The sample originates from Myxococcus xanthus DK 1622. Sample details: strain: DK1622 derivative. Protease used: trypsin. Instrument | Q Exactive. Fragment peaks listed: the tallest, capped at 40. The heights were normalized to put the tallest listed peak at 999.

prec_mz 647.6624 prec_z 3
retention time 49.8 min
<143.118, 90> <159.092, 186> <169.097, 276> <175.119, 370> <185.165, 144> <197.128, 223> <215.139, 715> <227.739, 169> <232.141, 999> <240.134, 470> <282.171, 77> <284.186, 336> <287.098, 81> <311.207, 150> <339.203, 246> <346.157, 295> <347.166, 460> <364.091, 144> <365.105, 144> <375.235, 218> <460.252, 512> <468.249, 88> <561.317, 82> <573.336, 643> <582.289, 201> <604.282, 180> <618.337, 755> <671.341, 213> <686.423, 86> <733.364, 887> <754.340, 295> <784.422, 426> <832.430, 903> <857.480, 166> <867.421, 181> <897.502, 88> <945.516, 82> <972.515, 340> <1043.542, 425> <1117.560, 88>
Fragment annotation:
immonium W 159.092
y1+ 175.119
a2+ 215.139
int. PAA 240.134
int. PAAV 339.203
y3+ 375.235
y4+ 561.317
y5+ 618.337
y6+ 733.364
y7+ 832.430
y8+ 945.516
y10+ 1117.560
Assignment: EIPAAVGGEDGIVDGWTVR (prob. 0.90)
Mods: none
Molecular formula: C85H133N23O29
Monoisotopic mass: 1939.9640 Da
Mass error: +0.7 ppm
Backbone bonds with an ion: 8 of 18
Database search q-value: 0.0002
Protein match: Lipoprotein (MXAN_7333, Q1CVX7)
Precursor neutral mass: 1939.965 Da
Stretches of unproven order: E1-E9, D10-G11, T17-V18